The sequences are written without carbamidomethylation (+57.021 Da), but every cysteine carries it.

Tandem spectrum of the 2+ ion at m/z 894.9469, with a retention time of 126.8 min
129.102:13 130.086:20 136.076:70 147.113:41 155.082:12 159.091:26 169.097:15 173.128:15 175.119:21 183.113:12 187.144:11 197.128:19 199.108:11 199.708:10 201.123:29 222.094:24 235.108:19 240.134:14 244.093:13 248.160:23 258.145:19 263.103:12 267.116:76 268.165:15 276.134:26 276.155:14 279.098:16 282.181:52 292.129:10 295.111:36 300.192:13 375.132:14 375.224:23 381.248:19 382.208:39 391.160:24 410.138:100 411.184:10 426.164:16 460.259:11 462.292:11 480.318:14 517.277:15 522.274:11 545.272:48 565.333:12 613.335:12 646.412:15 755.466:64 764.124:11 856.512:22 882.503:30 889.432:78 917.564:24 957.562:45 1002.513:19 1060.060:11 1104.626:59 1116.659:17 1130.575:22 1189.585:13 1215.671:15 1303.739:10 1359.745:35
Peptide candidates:
1) MYDFQFTTPALVVEK, probability 0.99
Chemical formula: C84H125N17O24S; Precursor mass error: -0.6 ppm; Share of listed intensity explained: 47%; Neutral mass: 1787.879 Da
Peak labels: y1-H2O 129.102, y1-NH3 130.086, Y immonium 136.076, y1 147.113, y2-H2O 258.145, a2 267.116, y2 276.155, internal PAL 282.181, b2 295.111, y3 375.224, internal PALV 381.248, internal DFQ 391.160, b3 410.138, internal YDF 426.164, internal PALVV 480.318, y7 755.466, y8 856.512, y9 957.562, y10 1104.626, y11-NH3 1215.671
Another precursor seems to contribute: ISVMGGEQAATVLATITK, charge 2, m/z 895.49; its peaks: b2 201.123, y2 248.160, b3 300.192, y4 462.292, b6 545.272, y6 646.412, y9 917.564, y11 1116.659, y14 1359.745

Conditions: This sample is of Dicentrarchus labrax origin. Recorded for this sample: material: liver; time: 85 days of feeding. Enzyme used for proteolysis: trypsin. The instrument in this experiment was Q Exactive.